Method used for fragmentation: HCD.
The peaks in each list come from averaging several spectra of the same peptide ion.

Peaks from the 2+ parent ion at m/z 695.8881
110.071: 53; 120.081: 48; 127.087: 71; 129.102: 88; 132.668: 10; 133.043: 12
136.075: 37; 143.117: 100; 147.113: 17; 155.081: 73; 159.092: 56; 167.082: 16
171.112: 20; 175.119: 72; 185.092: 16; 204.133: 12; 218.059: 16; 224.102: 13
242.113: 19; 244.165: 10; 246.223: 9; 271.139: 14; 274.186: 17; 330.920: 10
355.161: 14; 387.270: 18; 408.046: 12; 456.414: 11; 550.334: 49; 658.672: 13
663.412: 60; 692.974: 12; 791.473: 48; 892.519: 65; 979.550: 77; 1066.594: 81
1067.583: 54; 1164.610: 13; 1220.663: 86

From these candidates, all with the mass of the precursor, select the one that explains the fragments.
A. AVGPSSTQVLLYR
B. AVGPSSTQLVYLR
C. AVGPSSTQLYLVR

C
b and y ions that find a matching peak: 8 for A, 9 for B and 11 for C.

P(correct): 0.99
Ion assignments: {"127.087": "internal-GP-CO", "136.075": "immonium Y", "143.117": "a2+", "155.081": "internal-GP", "167.082": "internal-PS-H2O", "171.112": "b2+", "175.119": "y1+", "185.092": "internal-PS", "224.102": "internal-GPS-H2O", "242.113": "internal-GPS", "274.186": "y2+", "387.270": "y3+", "550.334": "y4+", "663.412": "y5+", "791.473": "y6+", "892.519": "y7+", "979.550": "y8+", "1066.594": "y9+", "1067.583": "y9+ 13C", "1220.663": "y11+"}